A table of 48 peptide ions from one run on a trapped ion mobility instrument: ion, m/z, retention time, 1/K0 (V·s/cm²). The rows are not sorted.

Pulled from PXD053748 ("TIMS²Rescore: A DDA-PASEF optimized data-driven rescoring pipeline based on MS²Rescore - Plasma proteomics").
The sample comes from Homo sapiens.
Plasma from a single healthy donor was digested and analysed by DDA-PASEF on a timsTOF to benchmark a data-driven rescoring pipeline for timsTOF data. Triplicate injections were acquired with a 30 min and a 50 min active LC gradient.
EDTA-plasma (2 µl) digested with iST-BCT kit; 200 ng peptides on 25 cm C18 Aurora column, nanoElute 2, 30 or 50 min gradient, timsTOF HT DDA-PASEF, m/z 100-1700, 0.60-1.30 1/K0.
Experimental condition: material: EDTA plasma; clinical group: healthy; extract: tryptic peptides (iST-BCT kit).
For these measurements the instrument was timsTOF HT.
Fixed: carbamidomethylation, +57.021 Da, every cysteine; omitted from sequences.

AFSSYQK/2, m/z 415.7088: 10.4 min, 1/K0 0.775
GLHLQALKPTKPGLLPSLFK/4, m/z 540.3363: 49.4 min, 1/K0 0.917
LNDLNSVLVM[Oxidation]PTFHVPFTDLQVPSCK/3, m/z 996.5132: 51.7 min, 1/K0 1.088
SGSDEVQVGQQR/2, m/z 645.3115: 11.4 min, 1/K0 0.918
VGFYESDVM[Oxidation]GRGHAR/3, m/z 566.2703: 20.5 min, 1/K0 0.820
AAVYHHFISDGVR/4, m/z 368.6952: 25.9 min, 1/K0 0.731
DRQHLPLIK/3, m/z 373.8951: 26.0 min, 1/K0 0.720
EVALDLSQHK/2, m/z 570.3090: 26.4 min, 1/K0 0.879
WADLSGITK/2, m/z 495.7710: 43.5 min, 1/K0 0.851
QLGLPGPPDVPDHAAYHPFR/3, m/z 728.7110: 47.3 min, 1/K0 0.955
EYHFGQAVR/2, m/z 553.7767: 21.3 min, 1/K0 0.870
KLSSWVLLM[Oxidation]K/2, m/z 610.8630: 46.4 min, 1/K0 0.970
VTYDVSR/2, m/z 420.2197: 13.8 min, 1/K0 0.769
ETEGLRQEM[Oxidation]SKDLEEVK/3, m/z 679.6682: 22.2 min, 1/K0 0.905
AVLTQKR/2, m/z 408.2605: 6.0 min, 1/K0 0.791
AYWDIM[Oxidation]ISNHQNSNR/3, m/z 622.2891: 43.2 min, 1/K0 0.852
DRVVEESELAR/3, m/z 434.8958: 20.3 min, 1/K0 0.765
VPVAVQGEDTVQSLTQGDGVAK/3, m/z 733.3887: 47.4 min, 1/K0 0.979
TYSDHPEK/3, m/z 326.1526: 5.2 min, 1/K0 0.682
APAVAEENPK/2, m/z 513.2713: 10.2 min, 1/K0 0.868
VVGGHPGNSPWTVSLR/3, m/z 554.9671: 43.7 min, 1/K0 0.865
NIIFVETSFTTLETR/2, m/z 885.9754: 51.6 min, 1/K0 1.120
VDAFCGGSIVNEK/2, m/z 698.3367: 38.1 min, 1/K0 0.981
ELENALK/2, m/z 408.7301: 18.7 min, 1/K0 0.808
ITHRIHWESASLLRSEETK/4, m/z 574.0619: 32.8 min, 1/K0 0.875
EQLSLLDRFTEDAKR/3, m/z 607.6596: 47.7 min, 1/K0 0.877
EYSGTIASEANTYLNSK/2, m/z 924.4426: 46.0 min, 1/K0 1.147
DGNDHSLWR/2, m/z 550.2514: 21.8 min, 1/K0 0.871
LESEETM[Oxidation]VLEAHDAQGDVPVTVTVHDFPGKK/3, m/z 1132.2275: 46.4 min, 1/K0 1.149
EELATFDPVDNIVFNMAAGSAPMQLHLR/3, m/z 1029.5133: 52.2 min, 1/K0 1.126
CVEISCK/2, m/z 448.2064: 12.0 min, 1/K0 0.779
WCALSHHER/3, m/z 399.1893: 10.2 min, 1/K0 0.721
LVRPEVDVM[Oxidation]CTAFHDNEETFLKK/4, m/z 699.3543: 45.7 min, 1/K0 0.970
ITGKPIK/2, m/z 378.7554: 6.3 min, 1/K0 0.793
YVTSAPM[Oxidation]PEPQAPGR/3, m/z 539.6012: 26.9 min, 1/K0 0.812
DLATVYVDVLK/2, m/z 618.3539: 51.4 min, 1/K0 0.986
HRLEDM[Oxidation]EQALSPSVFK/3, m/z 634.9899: 39.0 min, 1/K0 0.884
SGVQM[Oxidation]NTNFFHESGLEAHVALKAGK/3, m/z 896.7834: 45.2 min, 1/K0 1.114
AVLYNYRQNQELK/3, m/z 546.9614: 28.9 min, 1/K0 0.828
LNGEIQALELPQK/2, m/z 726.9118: 47.2 min, 1/K0 1.023
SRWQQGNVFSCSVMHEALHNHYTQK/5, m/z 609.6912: 44.3 min, 1/K0 0.869
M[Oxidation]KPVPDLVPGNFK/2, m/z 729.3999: 44.6 min, 1/K0 1.006
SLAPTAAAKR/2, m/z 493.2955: 9.7 min, 1/K0 0.818
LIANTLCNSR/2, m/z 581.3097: 26.4 min, 1/K0 0.903
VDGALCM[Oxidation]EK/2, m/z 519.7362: 11.5 min, 1/K0 0.833
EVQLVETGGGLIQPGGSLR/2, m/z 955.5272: 47.7 min, 1/K0 1.134
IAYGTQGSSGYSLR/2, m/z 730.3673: 31.7 min, 1/K0 0.979
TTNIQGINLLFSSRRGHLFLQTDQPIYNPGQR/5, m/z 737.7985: 50.7 min, 1/K0 1.010